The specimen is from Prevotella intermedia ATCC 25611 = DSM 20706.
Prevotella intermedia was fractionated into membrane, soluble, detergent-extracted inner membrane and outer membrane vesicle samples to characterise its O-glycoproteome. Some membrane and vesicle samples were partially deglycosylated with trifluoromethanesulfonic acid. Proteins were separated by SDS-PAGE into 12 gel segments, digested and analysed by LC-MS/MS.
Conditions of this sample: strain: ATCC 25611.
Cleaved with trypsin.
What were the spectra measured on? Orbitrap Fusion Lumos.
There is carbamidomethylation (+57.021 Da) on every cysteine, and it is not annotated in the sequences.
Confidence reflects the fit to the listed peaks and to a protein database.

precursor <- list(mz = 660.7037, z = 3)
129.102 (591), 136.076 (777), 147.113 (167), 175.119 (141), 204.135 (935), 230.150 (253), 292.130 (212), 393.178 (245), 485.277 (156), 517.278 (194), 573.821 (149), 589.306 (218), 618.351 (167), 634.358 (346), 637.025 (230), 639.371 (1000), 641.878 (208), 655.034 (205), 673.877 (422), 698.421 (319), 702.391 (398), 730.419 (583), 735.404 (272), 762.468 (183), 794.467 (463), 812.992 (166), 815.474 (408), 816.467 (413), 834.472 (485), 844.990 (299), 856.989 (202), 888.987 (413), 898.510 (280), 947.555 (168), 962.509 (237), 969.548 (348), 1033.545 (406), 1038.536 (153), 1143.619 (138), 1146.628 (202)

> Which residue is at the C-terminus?
Lysine, K.

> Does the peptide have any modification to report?
Yes, list oxidation on M11.

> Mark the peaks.
| m/z | ion |
|---|---|
| 147.113 | y1 +K |
| 204.135 | y2 +G |
| 589.306 | y5 +RND |
| 702.391 | y6 +I |
| 815.474 | y7 +I |
| 962.509 | y8 +M(ox) |
| 1033.545 | y9 +A |
| 517.278 | y9++ |
| 1146.628 | y10 +I |
| 573.821 | y10++ |
| 673.877 | y12++ +TV |
| 730.419 | y13++ +L |
| 794.467 | y14++ +K |
| 844.990 | y15++ +T |
| 637.025 | y17+++ +GY |
| 292.130 | b3 +AGY |
| 393.178 | b4 +T |
| 634.358 | b6 +KL |
| 735.404 | b7 +T |
| 834.472 | b8 +V |
| 947.555 | b9 +I |
| 888.987 | b16++ |
| 129.102 | y1-H2O |
| 898.510 | y8-CH4SO |
| 969.548 | y9-CH4SO |
| 485.277 | y9-CH4SO++ |
| 641.878 | y12-CH4SO++ |
| 698.421 | y13-CH4SO++ |
| 762.468 | y14-CH4SO++ |
| 812.992 | y15-CH4SO++ |
| 816.467 | b8-H2O |
| 639.371 | p-CH4SO+++ |
| 655.034 | p-NH3+++ |
| 230.150 | int. TK |
| 136.076 | Imm-Y |

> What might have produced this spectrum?
- AGYTKLTVIAM(ox)IIRNDGK 0.99